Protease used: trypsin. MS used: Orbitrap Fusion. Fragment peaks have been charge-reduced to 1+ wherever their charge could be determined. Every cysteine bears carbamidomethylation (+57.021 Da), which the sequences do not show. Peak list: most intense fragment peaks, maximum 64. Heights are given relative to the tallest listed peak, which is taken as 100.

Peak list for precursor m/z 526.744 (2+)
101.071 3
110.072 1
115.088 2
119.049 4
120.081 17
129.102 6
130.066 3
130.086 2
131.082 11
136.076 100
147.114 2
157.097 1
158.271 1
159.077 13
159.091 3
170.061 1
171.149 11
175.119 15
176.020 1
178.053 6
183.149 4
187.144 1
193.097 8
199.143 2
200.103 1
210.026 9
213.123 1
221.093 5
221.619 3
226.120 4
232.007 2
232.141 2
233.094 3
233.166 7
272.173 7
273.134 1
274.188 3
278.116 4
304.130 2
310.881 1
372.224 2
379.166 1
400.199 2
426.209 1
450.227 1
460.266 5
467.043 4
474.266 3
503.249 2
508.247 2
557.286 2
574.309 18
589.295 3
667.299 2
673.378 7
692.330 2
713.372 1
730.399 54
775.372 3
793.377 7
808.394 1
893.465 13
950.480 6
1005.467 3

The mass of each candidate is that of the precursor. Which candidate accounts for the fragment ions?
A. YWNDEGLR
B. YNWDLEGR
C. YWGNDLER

YNWDLEGR, choice B.

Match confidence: 95%
Fragment assignments:
y(1) 175.119
y(2) 232.141
y(4) 474.266
y(5) 589.295
y(6) 775.372
b(2) 278.116
Y immonium 136.076
W immonium 159.091